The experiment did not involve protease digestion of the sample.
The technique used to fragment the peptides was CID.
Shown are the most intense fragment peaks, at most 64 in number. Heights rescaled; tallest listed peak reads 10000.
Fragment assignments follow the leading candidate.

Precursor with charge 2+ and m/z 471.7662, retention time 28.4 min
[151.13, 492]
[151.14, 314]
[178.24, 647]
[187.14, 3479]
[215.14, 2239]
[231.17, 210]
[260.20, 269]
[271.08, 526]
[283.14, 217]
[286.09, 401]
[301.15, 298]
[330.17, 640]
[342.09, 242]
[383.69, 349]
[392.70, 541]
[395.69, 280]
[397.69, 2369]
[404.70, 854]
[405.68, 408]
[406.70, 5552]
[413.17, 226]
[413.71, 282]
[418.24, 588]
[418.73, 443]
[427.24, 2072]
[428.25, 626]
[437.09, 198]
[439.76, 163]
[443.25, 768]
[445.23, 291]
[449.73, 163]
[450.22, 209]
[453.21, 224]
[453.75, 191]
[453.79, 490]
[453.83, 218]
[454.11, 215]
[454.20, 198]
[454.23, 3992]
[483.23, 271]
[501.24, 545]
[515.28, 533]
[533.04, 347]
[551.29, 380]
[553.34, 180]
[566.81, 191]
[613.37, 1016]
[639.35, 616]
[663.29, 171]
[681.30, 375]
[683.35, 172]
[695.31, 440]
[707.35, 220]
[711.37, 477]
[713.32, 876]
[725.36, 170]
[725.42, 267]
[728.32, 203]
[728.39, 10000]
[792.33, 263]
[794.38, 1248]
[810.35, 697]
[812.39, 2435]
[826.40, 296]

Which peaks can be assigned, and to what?
mz,ion
728.39,y7
187.14,a2
215.14,b2
427.24,b8++
613.37,y6
330.17,b3
428.25,y4
418.24,b8-H2O++
515.28,b5
711.37,y7-NH3
418.73,b8-NH3++
301.15,int. DGK
725.42,b7

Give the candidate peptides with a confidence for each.
TLDGKPLQA
Match confidence: 99%

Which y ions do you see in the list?
y4, y6 and y7.

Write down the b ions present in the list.
b2, b3, b5, b7 and b8.